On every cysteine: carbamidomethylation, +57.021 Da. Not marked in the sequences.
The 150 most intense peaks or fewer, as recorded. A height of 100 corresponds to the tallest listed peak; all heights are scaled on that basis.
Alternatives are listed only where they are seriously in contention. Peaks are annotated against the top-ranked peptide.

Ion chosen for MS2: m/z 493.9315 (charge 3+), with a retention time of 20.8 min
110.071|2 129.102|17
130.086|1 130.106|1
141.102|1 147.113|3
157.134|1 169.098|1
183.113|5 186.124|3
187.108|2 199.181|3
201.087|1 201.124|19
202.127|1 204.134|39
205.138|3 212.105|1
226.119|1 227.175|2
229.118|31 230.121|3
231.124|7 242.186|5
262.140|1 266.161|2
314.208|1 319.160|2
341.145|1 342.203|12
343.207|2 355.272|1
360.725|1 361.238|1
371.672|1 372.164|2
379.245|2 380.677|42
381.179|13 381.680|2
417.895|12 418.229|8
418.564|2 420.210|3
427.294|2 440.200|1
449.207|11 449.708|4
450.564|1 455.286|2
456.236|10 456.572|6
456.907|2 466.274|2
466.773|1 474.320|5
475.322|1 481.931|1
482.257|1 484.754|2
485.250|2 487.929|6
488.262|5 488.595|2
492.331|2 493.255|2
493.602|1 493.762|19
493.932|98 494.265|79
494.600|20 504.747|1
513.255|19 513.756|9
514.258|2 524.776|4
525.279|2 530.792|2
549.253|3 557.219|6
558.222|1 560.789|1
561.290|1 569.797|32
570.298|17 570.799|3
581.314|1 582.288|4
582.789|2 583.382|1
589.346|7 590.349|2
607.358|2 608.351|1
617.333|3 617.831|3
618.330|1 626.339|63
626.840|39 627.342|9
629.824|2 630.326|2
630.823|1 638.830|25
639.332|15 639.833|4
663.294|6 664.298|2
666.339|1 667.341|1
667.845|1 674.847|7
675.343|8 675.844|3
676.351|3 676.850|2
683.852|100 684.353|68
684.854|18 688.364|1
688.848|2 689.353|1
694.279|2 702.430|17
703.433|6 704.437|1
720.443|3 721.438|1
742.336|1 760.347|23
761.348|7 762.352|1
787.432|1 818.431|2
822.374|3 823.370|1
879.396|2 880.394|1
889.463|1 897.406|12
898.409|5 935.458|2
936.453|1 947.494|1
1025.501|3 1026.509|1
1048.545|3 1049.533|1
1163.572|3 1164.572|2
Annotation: 110.071 H immonium; 129.102 y1-H2O; 130.086 y1-NH3; 130.106 y1-H2O 13C; 147.113 y1; 186.124 y2-H2O; 187.108 y2-NH3; 199.181 int(II-CO); 201.124 a2; 202.127 a2 13C; 204.134 y2; 205.138 y2 13C; 212.105 int(PN); 227.175 int(II); 229.118 b2; 230.121 b2 13C; 242.186 int(IK); 266.161 int(KH); 314.208 a3; 319.160 y3; 341.145 int(PNE); 342.203 b3; 343.207 b3 13C; 355.272 int(IIK); 360.725 b6^2+; 371.672 y7-H2O^2+; 372.164 y7-NH3^2+; 379.245 int(IKH); 380.677 y7^2+; 381.179 y7^2+ 13C; 381.680 y7^2+ 13C2; 417.895 y11^3+; 418.229 y11^3+ 13C; 418.564 y11^3+ 13C2; 420.210 y4; 427.294 a4; 440.200 y8-H2O^2+; 449.207 y8^2+; 449.708 y8^2+ 13C; 455.286 b4; 456.236 y12^3+; 456.572 y12^3+ 13C; 456.907 y12^3+ 13C2; 466.274 b8^2+; 466.773 b8^2+ 13C; 487.929 prec-H2O^3+; 488.262 prec-H2O^3+ 13C; 488.595 prec-H2O^3+ 13C2; 492.331 int(IIKH); 493.932 prec^3+; 494.265 prec^3+ 13C; 494.600 prec^3+ 13C2; 504.747 y9-NH3^2+; 513.255 y9^2+; 513.756 y9^2+ 13C; 514.258 y9^2+ 13C2; 530.792 b9^2+; 549.253 y5; 557.219 int(PNETD); 558.222 int(PNETD) 13C; 560.789 y10-H2O^2+; 561.290 y10-H2O^2+ 13C; 569.797 y10^2+; 570.298 y10^2+ 13C; 570.799 y10^2+ 13C2; 581.314 b10^2+; 583.382 b5; 617.333 y11-H2O^2+; 617.831 y11-NH3^2+; 618.330 y11-NH3^2+ 13C; 626.339 y11^2+; 626.840 y11^2+ 13C; 627.342 y11^2+ 13C2; 629.824 b11-H2O^2+; 630.326 b11-H2O^2+ 13C; 630.823 b11-H2O^2+ 13C2; 638.830 b11^2+; 639.332 b11^2+ 13C; 639.833 b11^2+ 13C2; 663.294 y6; 664.298 y6 13C; 667.341 b12^2+; 667.845 b12^2+ 13C; 674.847 y12-H2O^2+; 675.343 y12-NH3^2+; 675.844 y12-NH3^2+ 13C; 676.351 y12-NH3^2+ 13C2; 676.850 y12-NH3^2+ 13C3; 683.852 y12^2+; 684.353 y12^2+ 13C; 684.854 y12^2+ 13C2; 702.430 b6-H2O; 703.433 b6-H2O 13C; 704.437 b6-H2O 13C2; 720.443 b6; 742.336 y7-H2O; 760.347 y7; 761.348 y7 13C; 762.352 y7 13C2; 879.396 y8-H2O; 880.394 y8-H2O 13C; 897.406 y8; 898.409 y8 13C; 1025.501 y9; 1026.509 y9 13C
Best hit: IDIIKHPNETDGK, probability 0.99
Modifications: none
Explained intensity: 91%
Backbone bonds with an ion: 12 of 12
Precursor neutral mass: 1478.773 Da
Order taken from the database: none

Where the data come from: Sample details: run type: standard. The experiment used HCD for fragmentation. Origin: chemical peptide synthesis.